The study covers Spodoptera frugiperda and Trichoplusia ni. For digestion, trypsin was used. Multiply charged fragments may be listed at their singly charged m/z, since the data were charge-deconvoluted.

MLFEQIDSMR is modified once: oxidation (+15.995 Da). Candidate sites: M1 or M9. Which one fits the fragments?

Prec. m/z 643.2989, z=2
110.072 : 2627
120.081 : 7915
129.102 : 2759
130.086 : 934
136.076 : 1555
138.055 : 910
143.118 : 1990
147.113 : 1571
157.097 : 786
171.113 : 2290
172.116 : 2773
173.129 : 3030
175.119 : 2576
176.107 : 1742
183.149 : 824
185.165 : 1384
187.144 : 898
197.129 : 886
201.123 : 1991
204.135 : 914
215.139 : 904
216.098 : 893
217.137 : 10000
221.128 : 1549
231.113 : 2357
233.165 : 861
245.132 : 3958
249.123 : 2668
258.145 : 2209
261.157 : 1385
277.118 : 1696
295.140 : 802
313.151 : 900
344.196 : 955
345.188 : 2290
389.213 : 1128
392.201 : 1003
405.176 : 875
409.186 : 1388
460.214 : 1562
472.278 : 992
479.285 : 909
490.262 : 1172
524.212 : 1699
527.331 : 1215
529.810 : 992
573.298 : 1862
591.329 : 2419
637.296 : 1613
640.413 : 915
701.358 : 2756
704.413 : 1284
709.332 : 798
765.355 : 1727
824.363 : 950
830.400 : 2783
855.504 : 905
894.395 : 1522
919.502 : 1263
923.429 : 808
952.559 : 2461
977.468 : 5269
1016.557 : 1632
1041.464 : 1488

Take b2 at 245.132, y4 at 524.212 and y6 at 765.355: this evidence fits M9 and not M1. Result: site M9, MLFEQIDSM(ox)R.

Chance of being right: 99%
Identified fragments: {"immonium F": 120.081, "y1": 175.119, "a2": 217.137, "b2": 245.132, "y3-CH4SO": 345.188, "b3": 392.201, "int(FEQ)": 405.176, "y3": 409.186, "y4-CH4SO": 460.214, "y4": 524.212, "y5-CH4SO": 573.298, "y5": 637.296, "y6-CH4SO": 701.358, "y6": 765.355, "y7-CH4SO": 830.400, "y7": 894.395, "y8-CH4SO": 977.468, "y8": 1041.464}